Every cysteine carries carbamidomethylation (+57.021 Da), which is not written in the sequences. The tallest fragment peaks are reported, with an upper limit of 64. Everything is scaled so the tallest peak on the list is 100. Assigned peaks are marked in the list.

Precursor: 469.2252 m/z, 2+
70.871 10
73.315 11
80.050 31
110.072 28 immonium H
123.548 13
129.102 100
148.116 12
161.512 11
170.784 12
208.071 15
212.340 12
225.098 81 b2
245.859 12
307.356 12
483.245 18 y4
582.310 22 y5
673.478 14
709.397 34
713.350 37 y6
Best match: SHMVNGHR (0.90)
Mods: none | Precursor error: +1.1 ppm | Matched intensity: 38% | Bonds covered: 3 of 7

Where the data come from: Proteins were cut into peptides with trypsin. How were the ions fragmented? By HCD.